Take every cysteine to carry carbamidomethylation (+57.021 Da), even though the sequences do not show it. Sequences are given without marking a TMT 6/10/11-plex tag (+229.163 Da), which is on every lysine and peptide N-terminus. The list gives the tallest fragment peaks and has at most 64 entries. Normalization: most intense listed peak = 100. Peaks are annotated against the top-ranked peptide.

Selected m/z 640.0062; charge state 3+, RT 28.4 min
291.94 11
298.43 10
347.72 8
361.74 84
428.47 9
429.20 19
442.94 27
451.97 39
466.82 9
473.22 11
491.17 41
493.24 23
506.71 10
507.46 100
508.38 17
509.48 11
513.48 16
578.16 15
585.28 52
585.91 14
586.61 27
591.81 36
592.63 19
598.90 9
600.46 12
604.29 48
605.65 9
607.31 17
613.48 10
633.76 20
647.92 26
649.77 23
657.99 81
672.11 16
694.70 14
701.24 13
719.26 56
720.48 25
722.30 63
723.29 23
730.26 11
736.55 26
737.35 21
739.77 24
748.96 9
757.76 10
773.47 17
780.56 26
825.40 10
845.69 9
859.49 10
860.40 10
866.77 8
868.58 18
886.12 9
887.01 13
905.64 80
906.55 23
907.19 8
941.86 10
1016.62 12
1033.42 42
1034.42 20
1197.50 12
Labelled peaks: [(361.74, "b4++"), (491.17, "y5"), (507.46, "b6++"), (585.28, "b3"), (598.90, "y10++"), (600.46, "b7++"), (604.29, "y6"), (657.99, "b8++"), (719.26, "y7"), (722.30, "b4"), (723.29, "b4 M+1"), (748.96, "b10-H2O++"), (757.76, "b10++"), (1033.42, "y9"), (1034.42, "y9 M+1")]
What it could be:
1. ILEHYQWDLSAASR - 99%
PTMs: only the fixed ones
Formula: C84[13C]4H133N22[15N]O25
Monoisotopic mass: 1916.9948 Da
Cleavages seen: 8 of 13
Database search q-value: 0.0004
Taxon: Homo sapiens
Measured neutral mass: 1916.997 Da
Residues the ladder does not order: I1-E3, A11-R14

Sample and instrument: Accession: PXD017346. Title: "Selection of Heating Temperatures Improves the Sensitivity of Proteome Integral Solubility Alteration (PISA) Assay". The sample comes from Homo sapiens. Lysates reduced (TCEP), alkylated (iodoacetamide), SP3 on-bead Lys-C/trypsin digestion, TMT labelling, pooling, high-pH reversed-phase fractionation into 24 fractions; LC-MS/MS with FAIMS on Orbitrap Fusion. Recorded for this sample: material: cell line lysate. Peptides were generated by digestion with trypsin. The instrument was Orbitrap Fusion, and the fragmentation method was CID. Fragment masses are of low resolution, good to about 0.5 m/z.